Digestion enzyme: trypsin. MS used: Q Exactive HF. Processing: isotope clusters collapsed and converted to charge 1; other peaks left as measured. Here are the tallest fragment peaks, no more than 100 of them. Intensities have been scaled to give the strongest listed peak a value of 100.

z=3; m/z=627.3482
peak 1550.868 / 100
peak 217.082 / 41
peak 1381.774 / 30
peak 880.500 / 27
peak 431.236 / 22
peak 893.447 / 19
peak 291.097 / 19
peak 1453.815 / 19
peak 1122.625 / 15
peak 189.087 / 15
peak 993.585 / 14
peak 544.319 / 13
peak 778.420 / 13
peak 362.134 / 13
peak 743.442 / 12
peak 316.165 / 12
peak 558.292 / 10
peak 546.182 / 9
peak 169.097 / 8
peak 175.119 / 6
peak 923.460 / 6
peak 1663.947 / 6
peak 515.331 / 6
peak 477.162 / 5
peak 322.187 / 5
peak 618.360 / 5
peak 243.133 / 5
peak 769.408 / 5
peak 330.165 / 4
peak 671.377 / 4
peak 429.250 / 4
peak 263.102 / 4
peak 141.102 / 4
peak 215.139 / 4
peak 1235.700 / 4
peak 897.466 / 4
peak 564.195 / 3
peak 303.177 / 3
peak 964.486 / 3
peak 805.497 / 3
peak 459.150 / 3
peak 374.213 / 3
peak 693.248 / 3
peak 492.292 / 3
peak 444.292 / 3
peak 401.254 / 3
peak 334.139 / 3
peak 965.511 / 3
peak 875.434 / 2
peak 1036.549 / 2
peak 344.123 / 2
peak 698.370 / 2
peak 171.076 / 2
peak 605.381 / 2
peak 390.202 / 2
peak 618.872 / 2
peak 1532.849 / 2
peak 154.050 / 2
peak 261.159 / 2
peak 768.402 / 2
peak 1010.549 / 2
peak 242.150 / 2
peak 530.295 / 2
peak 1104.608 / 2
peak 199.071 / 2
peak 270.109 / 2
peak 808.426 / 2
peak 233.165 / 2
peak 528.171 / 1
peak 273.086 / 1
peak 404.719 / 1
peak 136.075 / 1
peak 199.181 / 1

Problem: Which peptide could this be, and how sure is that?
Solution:
* SEIPAFLEIHDIAGLVR [99%]

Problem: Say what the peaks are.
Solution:
141.102  int(PA-CO)
169.097  int(PA)
175.119  y1
189.087  a2
199.071  b2-H2O
215.139  int(EI-CO)
217.082  b2
233.165  int(FL-CO)
242.150  int(IAG)
243.133  int(EI)
261.159  int(FL)
316.165  int(PAF)
330.165  b3
390.202  int(FLE)
429.250  int(IPAF)
444.292  y4
515.331  y5
558.292  int(PAFLE)
618.360  y11++
671.377  int(PAFLEI)
743.442  y7
880.500  y8
993.585  y9
1104.608  y10-H2O
1122.625  y10
1235.700  y11
1453.815  y13
1532.849  y14-H2O
1550.868  y14
1663.947  y15

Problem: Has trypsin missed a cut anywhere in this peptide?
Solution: It has none.